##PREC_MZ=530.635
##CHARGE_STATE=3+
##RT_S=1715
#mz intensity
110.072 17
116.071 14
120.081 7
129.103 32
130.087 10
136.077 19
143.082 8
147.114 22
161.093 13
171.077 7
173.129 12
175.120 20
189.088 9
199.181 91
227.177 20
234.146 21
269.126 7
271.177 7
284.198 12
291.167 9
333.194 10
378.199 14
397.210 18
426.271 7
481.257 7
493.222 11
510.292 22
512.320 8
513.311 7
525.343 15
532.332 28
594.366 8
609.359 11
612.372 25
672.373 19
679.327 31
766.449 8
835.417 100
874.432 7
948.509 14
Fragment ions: 129.103: y1-H2O | 130.087: y1-NH3 | 136.077: imm. Y | 147.114: y1 | 234.146: y2 | 269.126: PGN internal | 397.210: y3 | 426.271: b4 | 481.257: y9-NH3++ | 510.292: y4 | 525.343: b5 | 594.366: b6-H2O | 609.359: y5 | 612.372: b6 | 766.449: b8
Candidate sequences: {"KPLSVSPGNTVLYSK": "99%"}
Chemical formula: C72H120N18O22 | Calculated monoisotopic mass: 1588.8825 Da | Bond coverage: 9 of 14 | Measured neutral mass: 1588.883 Da | Residues whose order the peaks leave open: K1-S4, P7-G8, N9-T10

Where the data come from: Digestion enzyme: trypsin. Method used for fragmentation: HCD.